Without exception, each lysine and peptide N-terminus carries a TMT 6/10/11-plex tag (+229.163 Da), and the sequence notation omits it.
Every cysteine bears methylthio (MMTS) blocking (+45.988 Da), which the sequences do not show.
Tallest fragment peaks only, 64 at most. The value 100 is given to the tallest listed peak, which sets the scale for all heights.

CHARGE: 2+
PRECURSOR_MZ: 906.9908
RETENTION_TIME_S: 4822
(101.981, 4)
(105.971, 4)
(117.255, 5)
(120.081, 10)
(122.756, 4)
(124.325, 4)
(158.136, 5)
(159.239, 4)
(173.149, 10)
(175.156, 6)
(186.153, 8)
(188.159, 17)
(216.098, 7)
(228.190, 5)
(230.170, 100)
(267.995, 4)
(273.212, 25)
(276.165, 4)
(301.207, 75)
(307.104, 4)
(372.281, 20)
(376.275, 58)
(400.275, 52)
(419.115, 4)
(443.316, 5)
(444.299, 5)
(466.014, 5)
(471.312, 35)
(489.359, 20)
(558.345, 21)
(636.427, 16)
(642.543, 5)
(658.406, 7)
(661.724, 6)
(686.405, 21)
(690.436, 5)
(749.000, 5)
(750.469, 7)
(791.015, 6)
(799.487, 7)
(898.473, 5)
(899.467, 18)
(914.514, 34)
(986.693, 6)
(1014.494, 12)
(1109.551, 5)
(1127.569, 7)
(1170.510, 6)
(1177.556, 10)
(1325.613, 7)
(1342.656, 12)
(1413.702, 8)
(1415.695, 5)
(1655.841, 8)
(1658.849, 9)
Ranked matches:
1) AVASQLDCNFLK: 99%
Mods: only the fixed ones | Elemental formula: C74[13C]8H135N17[15N]2O22S2 | Error: -0.5 ppm | Intensity explained: 77% | Bond coverage: 11 of 11 | Precursor neutral mass: 1811.967 Da | Residues the ladder does not order: none
Labelled peaks: imm. F = 120.081, internal-SQ = 216.098, cleaved tag = 230.170, a1 = 273.212, b1 = 301.207, a2 = 372.281, y1 = 376.275, b2 = 400.275, a3 = 443.316, b3 = 471.312, y2 = 489.359, b4 = 558.345, y3 = 636.427, a5 = 658.406, b5 = 686.405, y4 = 750.469, b6 = 799.487, prec-NH3++ = 898.473, y5 = 899.467, b7 = 914.514, y6 = 1014.494, y7 = 1127.569, b9 = 1177.556, y9 = 1342.656, y10 = 1413.702

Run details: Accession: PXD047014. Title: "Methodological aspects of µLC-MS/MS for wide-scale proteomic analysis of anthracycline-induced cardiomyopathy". Species of origin: Oryctolagus cuniculus. LV myocardium lysed in SDC/urea, TCEP/MMTS, acetone precipitation, Lys-C/trypsin digestion, TMT 10-plex labelling and pooling, high-pH reversed-phase fractionation, microflow (HALO C18, 1 mm) or nanoflow LC on Q Exactive Plus, positive mode MS2. enzyme=trypsin. The experiment used HCD for fragmentation.